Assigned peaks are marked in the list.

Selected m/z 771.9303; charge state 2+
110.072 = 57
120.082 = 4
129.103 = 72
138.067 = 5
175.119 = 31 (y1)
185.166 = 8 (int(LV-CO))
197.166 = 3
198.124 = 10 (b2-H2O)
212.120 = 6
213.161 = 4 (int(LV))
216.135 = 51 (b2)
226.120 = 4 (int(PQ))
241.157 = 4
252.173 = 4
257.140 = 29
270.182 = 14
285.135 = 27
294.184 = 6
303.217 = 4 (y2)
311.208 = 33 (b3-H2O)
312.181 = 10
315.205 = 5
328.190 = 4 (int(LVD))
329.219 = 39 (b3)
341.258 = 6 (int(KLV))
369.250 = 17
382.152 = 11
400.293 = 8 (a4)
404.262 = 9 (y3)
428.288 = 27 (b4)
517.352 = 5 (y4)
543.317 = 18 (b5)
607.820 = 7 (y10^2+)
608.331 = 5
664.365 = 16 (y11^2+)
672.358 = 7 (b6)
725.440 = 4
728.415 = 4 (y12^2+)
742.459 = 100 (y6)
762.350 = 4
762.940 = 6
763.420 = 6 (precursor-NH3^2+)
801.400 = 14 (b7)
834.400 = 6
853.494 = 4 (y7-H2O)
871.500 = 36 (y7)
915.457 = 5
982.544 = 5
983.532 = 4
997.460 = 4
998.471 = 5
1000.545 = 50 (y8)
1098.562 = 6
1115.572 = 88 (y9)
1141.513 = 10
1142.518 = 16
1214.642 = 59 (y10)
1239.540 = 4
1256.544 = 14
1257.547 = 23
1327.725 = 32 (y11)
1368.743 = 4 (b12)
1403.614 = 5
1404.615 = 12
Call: SKLVDEEPQLTKR
Match probability: 0.99
Modified residues: none
Elemental formula: C66H115N19O23
Precursor mass error: +3.1 ppm
Cleavages seen: 11 of 12
Source protein: ATP-binding cassette sub-family F member 2 (ABCF2, Q9UG63)
Species: Homo sapiens

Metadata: Sample from Homo sapiens. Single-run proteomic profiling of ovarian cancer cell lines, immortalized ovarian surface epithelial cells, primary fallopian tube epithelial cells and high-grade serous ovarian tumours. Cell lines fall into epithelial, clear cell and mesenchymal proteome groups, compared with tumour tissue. Experimental condition: material: cell line; strain: PEO1. Digestion was done with trypsin. MS2 fragmentation method: HCD.